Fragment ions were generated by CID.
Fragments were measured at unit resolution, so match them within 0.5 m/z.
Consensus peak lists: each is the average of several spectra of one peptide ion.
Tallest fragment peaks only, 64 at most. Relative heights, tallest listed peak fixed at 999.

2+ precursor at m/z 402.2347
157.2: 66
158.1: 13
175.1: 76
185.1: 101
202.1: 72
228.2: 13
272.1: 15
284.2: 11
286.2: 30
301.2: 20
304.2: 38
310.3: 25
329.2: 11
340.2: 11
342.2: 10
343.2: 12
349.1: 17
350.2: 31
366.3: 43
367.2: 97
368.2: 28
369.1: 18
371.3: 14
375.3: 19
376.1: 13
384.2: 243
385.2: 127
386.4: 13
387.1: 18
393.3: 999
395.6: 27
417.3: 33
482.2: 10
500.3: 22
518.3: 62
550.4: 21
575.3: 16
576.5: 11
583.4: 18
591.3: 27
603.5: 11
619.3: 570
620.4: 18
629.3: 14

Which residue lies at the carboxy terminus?
Arginine, written R.

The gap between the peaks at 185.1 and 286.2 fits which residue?
The two peaks differ by 101.1; this matches threonine (T), residue mass 101.0.

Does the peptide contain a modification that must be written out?
No modification to report.

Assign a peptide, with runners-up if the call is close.
AITTLER
ID confidence: confident, 99%

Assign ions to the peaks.
175.1 y1
185.1 b2
286.2 b3
304.2 y2
310.3 y5++
367.2 y6++
393.3 precursor-H2O++
417.3 y3
518.3 y4
619.3 y5
620.4 y5 iso1